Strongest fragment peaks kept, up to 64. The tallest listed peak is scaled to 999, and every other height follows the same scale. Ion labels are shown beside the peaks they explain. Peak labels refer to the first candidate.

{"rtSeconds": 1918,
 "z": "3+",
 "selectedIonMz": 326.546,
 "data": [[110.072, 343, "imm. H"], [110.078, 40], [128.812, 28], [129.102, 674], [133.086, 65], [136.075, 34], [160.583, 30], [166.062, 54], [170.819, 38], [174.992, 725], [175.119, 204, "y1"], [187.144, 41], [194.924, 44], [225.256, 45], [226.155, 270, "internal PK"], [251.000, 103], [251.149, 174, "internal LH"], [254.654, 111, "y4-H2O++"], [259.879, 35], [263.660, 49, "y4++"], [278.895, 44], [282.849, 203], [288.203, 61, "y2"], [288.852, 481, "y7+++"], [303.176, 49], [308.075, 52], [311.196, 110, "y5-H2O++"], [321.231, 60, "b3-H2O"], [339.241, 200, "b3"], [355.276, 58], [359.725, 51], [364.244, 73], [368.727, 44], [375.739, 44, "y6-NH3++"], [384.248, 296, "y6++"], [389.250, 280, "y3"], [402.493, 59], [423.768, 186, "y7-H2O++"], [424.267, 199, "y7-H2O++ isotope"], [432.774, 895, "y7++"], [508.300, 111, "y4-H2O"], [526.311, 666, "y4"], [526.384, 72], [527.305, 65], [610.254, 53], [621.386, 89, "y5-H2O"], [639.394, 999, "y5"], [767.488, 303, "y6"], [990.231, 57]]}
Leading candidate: LPKLHTLR
P(correct): 99%
Modified residues: none; Elemental formula: C45H80N14O10; Monoisotopic mass: 976.6182 Da; Intensity explained: 68%; Bond coverage: 7 of 7; From protein: Osteomodulin (OMD, Q99983); Position in protein: 256-263; Observed mass: 976.616 Da; Residues whose order the peaks leave open: none

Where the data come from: The sample under study is from Homo sapiens. Digestion protease: trypsin. The peptide ions were fragmented by HCD.